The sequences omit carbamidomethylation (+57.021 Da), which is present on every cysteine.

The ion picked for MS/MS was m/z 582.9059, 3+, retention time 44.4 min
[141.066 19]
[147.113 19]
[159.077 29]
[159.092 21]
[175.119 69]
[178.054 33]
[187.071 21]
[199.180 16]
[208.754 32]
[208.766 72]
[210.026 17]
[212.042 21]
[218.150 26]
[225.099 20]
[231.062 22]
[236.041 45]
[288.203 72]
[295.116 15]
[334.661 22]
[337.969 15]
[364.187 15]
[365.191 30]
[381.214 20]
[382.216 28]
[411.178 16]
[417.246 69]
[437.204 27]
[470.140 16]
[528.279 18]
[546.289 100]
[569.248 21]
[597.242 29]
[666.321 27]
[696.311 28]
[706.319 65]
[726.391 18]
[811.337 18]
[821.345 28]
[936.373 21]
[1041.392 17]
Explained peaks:
  159.077 a2
  159.092 immonium W
  175.119 y1
  187.071 b2
  225.099 int(SH)
  231.062 int(DD)
  288.203 y2
  411.178 y6^2
  417.246 y3
  528.279 y4-H2O
  546.289 y4
  569.248 a5
  597.242 b5
  696.311 b6
  706.319 y5
  811.337 b7
  821.345 y6
  936.373 y7
  1041.392 b9
Suggested sequence: GESHWVDDDCEEIR (secure)
Mods: only the fixed ones | Chemical formula: C71H103N21O29S | Theoretical neutral mass: 1745.6951 Da | Share of listed intensity explained: 56% | Backbone bonds with an ion: 10 of 13 | From protein: Autotaxin (Enpp2, Q9R1E6) | Position in protein: 139-152 | Protein's organism: Mus musculus | Measured neutral mass: 1745.696 Da | Order not shown by the fragments: G1-E2, S3-W5

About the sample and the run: Origin (species): Mus musculus. Recorded for this sample: material: cerebrospinal fluid. For digestion, trypsin was used. Instrument: Q Exactive HF (fragmentation by HCD).